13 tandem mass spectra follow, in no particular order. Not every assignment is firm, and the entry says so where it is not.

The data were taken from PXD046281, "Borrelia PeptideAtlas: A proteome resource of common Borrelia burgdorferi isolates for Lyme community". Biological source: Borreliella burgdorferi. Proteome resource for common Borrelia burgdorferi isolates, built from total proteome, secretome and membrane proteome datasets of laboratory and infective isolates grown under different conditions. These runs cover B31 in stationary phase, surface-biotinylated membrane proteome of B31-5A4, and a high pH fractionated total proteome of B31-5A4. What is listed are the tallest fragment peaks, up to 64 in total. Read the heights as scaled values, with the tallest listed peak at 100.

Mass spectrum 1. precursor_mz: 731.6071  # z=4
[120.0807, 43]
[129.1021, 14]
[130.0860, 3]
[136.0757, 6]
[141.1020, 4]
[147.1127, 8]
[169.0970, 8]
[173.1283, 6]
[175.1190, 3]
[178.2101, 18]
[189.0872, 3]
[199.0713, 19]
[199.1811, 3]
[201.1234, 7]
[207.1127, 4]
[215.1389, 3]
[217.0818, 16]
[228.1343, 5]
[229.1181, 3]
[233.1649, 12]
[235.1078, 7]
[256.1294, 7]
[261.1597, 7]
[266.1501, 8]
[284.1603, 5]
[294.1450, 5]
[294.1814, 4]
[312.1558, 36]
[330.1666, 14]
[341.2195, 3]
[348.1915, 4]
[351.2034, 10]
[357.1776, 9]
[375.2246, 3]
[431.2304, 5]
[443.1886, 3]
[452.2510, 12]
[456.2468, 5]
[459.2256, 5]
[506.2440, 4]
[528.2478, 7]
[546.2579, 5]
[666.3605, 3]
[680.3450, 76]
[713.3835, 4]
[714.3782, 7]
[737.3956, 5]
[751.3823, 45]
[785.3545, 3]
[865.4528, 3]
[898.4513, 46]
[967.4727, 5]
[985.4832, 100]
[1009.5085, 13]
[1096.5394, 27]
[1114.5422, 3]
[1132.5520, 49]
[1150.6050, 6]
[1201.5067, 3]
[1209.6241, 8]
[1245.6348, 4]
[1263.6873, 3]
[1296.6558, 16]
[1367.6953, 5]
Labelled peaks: none made
ID: not identified

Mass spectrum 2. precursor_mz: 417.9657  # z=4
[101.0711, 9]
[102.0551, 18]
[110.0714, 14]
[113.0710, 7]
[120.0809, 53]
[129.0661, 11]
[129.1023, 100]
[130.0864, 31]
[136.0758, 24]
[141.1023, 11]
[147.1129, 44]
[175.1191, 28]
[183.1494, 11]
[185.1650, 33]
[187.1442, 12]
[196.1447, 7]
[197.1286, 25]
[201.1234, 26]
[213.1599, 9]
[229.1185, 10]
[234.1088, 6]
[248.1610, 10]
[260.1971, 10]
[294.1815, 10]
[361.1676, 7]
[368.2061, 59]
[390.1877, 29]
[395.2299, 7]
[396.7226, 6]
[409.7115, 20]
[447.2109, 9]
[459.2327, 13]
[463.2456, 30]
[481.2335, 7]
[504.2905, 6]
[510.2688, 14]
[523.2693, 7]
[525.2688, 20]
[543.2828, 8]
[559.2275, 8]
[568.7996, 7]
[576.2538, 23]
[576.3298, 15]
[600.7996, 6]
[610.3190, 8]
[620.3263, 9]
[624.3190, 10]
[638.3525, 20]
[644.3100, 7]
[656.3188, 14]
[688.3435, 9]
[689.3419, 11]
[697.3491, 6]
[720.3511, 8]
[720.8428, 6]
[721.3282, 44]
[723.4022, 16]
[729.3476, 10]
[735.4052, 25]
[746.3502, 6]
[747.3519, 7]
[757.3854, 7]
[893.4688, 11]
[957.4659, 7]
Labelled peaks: none made
ID: unassigned

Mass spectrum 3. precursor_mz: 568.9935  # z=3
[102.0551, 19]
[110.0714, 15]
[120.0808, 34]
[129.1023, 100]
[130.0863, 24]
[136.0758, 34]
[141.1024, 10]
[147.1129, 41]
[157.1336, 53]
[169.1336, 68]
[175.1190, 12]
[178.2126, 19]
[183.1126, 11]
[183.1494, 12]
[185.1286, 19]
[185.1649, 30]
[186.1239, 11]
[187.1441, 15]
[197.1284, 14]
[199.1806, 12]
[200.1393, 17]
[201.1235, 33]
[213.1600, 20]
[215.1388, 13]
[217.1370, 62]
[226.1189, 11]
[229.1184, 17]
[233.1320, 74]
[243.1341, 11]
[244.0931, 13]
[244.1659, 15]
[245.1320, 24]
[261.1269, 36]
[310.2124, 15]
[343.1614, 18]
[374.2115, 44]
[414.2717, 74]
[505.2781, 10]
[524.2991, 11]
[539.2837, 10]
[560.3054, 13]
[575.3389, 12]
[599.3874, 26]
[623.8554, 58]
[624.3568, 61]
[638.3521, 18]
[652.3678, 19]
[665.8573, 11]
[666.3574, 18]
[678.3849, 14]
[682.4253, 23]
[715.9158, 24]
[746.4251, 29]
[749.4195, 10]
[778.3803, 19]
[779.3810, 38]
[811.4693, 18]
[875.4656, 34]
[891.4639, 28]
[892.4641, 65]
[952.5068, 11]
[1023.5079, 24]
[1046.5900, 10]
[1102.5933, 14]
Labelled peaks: none made
ID: no confident match

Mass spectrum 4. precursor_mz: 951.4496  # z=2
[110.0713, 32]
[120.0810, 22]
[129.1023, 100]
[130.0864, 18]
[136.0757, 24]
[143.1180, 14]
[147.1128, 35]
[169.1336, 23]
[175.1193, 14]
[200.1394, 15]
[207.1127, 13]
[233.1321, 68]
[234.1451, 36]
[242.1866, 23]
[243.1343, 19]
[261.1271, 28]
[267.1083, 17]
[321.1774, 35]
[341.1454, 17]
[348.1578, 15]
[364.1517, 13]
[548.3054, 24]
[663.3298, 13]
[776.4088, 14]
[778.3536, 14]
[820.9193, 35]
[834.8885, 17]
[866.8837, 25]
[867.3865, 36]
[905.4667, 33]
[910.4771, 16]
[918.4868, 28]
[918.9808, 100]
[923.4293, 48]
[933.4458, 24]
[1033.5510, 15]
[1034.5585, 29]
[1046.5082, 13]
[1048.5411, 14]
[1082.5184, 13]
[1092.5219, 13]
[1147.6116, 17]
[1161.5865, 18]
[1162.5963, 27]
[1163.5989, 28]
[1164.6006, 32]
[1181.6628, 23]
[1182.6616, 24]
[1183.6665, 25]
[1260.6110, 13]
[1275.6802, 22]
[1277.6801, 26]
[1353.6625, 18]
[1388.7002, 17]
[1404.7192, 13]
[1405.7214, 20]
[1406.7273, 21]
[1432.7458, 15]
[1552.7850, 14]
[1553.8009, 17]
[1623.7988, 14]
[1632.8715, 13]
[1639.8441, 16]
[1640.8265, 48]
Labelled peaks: none made
ID: unassigned

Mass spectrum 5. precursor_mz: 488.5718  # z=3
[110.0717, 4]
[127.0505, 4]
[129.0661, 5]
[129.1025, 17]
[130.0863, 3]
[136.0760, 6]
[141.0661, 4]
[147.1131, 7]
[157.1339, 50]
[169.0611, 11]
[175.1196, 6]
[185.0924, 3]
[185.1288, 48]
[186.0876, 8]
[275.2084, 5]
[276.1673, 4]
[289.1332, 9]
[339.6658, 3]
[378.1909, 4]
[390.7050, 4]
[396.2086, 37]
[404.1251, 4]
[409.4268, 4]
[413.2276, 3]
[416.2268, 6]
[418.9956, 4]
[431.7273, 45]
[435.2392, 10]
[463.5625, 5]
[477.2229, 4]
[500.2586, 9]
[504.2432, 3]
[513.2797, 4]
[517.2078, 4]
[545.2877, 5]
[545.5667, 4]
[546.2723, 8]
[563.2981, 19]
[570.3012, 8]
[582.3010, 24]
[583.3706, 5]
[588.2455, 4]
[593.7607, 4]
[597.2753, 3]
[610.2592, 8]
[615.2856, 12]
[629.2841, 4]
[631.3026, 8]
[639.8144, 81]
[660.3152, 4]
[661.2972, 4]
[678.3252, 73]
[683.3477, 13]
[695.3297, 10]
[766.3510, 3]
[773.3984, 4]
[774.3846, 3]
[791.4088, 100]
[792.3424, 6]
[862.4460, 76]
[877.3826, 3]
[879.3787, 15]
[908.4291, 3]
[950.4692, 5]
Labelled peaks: none made
ID: unidentified

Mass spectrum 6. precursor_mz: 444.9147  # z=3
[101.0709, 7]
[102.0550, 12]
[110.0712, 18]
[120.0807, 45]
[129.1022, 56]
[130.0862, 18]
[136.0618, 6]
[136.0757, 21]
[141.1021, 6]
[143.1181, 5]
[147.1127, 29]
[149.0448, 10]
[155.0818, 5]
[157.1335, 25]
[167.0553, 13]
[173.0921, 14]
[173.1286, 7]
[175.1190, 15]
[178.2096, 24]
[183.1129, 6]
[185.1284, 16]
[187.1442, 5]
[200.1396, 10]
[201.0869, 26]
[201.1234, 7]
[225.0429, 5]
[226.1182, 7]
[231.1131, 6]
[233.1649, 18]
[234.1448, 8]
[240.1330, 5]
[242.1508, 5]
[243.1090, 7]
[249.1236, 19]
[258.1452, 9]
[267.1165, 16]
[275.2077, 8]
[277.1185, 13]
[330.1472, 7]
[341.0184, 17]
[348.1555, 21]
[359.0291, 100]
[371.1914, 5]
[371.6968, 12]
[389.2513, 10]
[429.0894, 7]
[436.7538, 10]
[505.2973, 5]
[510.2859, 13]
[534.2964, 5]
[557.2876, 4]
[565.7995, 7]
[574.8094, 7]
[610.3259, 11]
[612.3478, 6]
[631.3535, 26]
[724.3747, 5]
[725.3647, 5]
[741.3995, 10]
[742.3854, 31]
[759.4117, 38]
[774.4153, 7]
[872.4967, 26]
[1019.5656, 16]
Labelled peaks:
m/z 147.1127: y1 +K
m/z 275.2077: y2 +K
m/z 1019.5656: y7
m/z 510.2859: y7²⁺
m/z 574.8094: y8²⁺ +E
m/z 631.3535: y9²⁺ +I
m/z 185.1284: b2 +AI
m/z 129.1022: y1-H2O
m/z 130.0862: y1-NH3
m/z 565.7995: y8-H2O²⁺
m/z 157.1335: a2
m/z 102.0550: immonium E
m/z 120.0807: immonium F
m/z 136.0757: immonium Y
ID: AIEILY[+79.9663]KFKK
Match confidence: 99%
Alternative assignments: n/a
PTMs: phosphorylation on Y6
Theoretical neutral mass: 1331.7254 Da

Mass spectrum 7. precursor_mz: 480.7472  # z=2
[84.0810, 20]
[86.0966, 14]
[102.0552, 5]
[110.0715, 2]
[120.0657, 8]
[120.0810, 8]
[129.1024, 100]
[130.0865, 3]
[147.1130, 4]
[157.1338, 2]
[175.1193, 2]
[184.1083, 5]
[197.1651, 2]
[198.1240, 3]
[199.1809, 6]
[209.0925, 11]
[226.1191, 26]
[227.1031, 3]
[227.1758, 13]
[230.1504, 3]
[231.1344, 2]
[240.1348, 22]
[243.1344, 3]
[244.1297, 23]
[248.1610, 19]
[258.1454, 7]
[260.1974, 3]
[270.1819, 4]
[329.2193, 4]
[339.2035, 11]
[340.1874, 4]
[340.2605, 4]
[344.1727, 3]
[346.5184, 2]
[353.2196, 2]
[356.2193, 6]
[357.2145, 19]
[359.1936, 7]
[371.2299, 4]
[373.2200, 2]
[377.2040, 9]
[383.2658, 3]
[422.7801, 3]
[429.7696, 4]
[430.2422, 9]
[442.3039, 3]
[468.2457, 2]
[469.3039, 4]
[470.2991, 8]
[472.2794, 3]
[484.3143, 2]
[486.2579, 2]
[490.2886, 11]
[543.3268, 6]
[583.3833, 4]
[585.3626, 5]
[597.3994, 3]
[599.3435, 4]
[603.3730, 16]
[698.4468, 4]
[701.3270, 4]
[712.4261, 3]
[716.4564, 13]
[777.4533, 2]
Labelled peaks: none made
ID: unassigned

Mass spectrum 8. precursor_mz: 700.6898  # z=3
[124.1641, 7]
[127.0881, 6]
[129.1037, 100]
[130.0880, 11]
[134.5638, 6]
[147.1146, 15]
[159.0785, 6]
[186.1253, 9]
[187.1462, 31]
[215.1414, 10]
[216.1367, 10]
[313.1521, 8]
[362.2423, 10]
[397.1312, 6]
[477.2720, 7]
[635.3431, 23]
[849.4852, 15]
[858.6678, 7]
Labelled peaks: none made
ID: unidentified

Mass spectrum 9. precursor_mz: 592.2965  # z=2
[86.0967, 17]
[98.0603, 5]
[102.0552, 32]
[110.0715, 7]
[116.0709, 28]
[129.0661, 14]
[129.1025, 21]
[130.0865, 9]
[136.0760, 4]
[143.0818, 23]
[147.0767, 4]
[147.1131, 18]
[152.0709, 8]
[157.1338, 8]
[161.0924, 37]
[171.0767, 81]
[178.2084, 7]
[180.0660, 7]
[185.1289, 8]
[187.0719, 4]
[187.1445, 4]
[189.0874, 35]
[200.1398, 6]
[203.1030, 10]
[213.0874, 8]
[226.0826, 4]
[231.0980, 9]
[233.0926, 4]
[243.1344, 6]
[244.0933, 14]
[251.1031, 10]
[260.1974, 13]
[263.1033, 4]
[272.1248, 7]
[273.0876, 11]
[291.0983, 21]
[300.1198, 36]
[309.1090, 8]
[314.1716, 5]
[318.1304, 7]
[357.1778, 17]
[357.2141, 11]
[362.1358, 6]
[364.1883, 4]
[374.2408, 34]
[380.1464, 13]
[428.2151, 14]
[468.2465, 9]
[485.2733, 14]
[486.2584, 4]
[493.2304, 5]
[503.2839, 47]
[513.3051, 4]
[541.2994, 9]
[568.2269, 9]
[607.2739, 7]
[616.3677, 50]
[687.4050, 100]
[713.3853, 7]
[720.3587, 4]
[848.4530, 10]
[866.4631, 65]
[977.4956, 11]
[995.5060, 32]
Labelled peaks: none made
ID: unidentified

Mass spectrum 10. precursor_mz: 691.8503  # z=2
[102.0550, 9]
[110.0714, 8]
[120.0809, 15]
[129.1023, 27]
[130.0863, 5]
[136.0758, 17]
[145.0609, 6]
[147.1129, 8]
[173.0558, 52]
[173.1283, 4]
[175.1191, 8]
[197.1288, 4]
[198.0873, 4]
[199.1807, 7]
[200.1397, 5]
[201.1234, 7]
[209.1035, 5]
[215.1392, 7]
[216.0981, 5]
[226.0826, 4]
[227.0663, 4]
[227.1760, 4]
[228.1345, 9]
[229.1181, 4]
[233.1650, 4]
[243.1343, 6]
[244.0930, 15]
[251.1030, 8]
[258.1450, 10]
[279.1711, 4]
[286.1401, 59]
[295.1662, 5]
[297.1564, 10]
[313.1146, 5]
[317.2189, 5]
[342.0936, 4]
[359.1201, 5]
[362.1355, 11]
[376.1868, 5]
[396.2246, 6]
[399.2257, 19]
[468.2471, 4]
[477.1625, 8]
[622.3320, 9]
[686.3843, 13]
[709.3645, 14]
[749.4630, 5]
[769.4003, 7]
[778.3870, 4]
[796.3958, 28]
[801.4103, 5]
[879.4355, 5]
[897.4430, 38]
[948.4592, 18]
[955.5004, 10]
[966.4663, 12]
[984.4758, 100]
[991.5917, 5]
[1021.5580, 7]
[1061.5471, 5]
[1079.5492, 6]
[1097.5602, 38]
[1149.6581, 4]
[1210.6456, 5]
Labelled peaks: none made
ID: not identified

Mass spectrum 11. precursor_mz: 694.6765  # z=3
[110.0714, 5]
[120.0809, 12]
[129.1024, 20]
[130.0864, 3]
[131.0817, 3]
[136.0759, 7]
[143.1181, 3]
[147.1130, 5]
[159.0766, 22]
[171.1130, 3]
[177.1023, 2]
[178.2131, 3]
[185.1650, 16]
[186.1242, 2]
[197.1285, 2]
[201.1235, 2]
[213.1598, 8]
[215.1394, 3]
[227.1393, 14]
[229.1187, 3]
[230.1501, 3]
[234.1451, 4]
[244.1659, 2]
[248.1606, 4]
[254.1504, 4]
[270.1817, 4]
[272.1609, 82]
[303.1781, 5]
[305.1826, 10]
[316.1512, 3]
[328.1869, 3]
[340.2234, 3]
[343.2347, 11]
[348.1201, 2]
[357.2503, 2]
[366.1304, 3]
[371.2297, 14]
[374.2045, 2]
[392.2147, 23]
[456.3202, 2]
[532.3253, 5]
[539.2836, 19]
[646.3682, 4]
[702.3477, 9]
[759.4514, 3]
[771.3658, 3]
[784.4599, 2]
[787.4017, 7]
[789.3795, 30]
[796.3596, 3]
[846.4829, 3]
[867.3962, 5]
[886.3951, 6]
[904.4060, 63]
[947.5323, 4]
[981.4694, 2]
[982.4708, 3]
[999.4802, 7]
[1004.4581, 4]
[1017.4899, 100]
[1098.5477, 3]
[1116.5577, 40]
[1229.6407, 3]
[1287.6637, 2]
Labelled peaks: none made
ID: unassigned

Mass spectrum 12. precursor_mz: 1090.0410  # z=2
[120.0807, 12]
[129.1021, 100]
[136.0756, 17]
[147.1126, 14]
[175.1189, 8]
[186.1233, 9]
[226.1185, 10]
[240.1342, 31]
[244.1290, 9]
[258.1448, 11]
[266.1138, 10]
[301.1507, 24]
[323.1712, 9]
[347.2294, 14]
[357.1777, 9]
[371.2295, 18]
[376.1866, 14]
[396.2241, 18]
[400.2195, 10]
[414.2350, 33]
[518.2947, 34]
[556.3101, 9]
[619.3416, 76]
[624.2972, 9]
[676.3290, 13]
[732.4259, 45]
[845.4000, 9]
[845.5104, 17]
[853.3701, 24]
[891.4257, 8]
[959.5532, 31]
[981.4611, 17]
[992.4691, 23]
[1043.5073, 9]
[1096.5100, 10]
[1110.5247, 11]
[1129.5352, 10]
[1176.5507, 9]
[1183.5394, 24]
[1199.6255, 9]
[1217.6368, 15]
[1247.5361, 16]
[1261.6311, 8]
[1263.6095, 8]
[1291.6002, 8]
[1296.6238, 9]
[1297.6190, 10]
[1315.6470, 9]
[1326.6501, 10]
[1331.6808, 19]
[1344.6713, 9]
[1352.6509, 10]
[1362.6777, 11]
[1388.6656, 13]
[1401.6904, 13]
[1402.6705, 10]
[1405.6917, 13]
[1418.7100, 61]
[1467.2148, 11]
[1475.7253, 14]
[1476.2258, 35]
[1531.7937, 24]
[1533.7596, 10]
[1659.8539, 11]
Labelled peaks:
m/z 147.1126: y1 +K
m/z 347.2294: y3 +SL
m/z 518.2947: y5 +GN
m/z 619.3416: y6 +T
m/z 732.4259: y7 +I
m/z 845.5104: y8 +L
m/z 959.5532: y9 +N
m/z 1217.6368: y11 +EE
m/z 1331.6808: y12 +N
m/z 1418.7100: y13 +S
m/z 1531.7937: y14 +I
m/z 1659.8539: y15 +Q
m/z 129.1021: y1-H2O
m/z 1199.6255: y11-H2O
m/z 1401.6904: y13-NH3
m/z 357.1777: int. ENL
m/z 120.0807: immonium F
m/z 136.0756: immonium Y
m/z 1402.6705: y13-NH3 iso1
ID: KFY[+79.9663]QISNEENLITGNSLK with an M+1 precursor
Match confidence: 98%
Alternative assignments: n/a
PTMs: phosphorylation on Y3
Theoretical neutral mass: 2177.0406 Da

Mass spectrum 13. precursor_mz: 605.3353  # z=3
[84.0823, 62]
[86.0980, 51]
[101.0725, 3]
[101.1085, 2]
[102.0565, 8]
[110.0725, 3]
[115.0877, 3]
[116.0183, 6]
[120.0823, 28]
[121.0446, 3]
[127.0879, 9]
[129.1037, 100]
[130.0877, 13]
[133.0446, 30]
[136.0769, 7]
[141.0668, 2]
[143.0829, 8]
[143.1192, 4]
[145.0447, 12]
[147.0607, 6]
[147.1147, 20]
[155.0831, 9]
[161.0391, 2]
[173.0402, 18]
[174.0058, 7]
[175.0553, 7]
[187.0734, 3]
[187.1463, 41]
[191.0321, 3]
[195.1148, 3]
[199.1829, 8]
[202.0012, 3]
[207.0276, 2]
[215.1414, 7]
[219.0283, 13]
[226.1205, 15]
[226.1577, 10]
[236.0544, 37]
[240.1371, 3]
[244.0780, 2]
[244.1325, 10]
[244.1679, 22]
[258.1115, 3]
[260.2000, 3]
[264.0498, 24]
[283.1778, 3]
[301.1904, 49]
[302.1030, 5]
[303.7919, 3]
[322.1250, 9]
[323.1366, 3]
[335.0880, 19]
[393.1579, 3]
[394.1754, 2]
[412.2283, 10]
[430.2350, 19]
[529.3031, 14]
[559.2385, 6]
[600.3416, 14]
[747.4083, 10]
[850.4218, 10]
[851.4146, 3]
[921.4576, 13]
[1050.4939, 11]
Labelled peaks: none made
ID: unknown